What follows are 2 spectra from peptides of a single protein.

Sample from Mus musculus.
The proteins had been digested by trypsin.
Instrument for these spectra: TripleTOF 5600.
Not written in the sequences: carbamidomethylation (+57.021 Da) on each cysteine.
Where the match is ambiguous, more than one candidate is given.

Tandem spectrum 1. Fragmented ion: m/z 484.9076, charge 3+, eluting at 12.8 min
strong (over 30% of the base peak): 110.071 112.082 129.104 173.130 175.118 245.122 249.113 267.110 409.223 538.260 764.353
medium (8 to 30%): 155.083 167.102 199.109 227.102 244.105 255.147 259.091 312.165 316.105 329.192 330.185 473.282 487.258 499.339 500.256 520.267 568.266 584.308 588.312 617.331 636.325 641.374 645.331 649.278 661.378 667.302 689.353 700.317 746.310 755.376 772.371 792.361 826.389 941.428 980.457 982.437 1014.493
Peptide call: RKESSTPEEFSR
How sure: confident, 99%
Annotation:
175.118	y1
409.223	y3
538.260	y4
667.302	y5
764.353	y6
588.312	b5
689.353	b6
245.122	y2-NH3

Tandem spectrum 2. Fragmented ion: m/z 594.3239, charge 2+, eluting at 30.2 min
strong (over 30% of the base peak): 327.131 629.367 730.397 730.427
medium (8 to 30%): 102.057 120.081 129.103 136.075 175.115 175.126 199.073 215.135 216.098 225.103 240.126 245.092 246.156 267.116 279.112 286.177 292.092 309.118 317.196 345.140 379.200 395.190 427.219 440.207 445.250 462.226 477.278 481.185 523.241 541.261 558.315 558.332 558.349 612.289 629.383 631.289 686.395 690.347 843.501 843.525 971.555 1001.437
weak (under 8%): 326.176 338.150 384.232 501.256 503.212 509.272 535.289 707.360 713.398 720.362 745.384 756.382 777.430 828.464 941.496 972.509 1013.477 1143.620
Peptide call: ESQLTALQAAR
How sure: confident, 99%
Annotation:
246.156	y2
317.196	y3
445.250	y4
558.332	y5
629.367	y6
730.427	y7
843.501	y8
971.555	y9
345.140	b3
713.398	y7-NH3
477.278	y9-H2O++
199.073	b2-H2O
327.131	b3-H2O
440.207	b4-H2O
541.261	b5-H2O
612.289	b6-H2O
102.057	a1
216.098	int(SQ)
286.177	int(LTA)

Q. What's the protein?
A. Citron Rho-interacting kinase (Cit, P49025).